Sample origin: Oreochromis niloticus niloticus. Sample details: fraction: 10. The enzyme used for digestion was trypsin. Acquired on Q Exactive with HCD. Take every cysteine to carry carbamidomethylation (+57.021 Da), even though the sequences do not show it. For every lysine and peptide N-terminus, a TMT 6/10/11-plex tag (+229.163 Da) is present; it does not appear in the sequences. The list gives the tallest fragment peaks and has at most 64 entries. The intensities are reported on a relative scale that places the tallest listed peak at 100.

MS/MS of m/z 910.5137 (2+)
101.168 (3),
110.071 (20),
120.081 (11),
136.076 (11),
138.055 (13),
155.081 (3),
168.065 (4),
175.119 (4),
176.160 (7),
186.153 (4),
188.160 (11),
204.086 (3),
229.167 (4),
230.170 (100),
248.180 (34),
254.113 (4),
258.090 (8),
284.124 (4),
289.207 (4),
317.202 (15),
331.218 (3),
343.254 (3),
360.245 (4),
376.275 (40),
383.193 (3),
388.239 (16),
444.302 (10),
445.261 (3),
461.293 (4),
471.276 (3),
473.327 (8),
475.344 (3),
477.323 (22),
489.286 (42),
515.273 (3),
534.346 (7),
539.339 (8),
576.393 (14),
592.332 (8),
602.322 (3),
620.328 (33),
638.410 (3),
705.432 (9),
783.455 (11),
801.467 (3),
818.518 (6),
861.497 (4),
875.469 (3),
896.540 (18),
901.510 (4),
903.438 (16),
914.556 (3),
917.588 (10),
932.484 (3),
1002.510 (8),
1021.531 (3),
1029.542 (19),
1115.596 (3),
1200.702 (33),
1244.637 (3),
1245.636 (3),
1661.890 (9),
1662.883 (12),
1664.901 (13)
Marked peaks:
mz,ion
376.275,y1
477.323,y2
576.393,y3
705.432,y4
818.518,y5
917.588,y6
1200.702,y9
317.202,b1
388.239,b2
489.286,b3
620.328,b4
903.438,b7
1002.510,b8
1115.596,b9
1244.637,b10
471.276,b3-H2O
602.322,b4-H2O
289.207,a1
360.245,a2
461.293,a3
592.332,a4
901.510,parent-H2O^2
284.124,internal PAD
383.193,internal PADV
230.170,intact tag
1245.636,b10 isotope
Shortlist:
1) SATMPADVLEVTK | very high, 99%
Modifications: only the fixed ones
Chemical formula: C74[13C]8H140N16[15N]2O25S
Bond coverage: 10 of 12
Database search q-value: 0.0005
Measured neutral mass: 1819.013 Da
Residues the ladder does not order: P5-D7